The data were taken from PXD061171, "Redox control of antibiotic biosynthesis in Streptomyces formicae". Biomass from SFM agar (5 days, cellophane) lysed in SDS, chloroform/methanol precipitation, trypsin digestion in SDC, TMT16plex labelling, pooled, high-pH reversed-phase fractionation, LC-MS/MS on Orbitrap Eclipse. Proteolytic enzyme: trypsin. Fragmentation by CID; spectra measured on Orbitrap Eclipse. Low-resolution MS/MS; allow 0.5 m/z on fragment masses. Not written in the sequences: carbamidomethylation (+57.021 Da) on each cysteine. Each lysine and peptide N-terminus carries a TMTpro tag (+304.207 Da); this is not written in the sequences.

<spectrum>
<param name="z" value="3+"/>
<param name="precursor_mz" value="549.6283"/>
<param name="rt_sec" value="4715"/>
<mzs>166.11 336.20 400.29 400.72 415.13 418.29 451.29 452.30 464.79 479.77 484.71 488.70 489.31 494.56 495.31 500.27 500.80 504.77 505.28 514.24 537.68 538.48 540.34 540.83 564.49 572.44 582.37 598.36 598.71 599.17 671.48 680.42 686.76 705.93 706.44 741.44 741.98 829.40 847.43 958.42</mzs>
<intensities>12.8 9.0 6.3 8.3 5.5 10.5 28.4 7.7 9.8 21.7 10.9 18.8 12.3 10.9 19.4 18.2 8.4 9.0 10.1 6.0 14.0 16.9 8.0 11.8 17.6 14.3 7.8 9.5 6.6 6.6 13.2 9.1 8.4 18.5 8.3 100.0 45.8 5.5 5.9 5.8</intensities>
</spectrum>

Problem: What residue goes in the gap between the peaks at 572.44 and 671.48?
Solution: The difference is 99.04, which corresponds to valine (V), residue mass 99.07.

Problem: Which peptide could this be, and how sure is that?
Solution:
1. IPGVEGTDTHVAF	secure

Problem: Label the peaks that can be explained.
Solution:
mz,ion
166.11,y1
336.20,y3
400.72,b5^2
415.13,y8-H2O^2
418.29,b1
479.77,b7^2 or y9-H2O^2
488.70,y9^2
538.48,y10^2
572.44,b3
671.48,b4
705.93,b11^2
741.44,b12^2
829.40,y8-H2O
847.43,y8
958.42,y9-H2O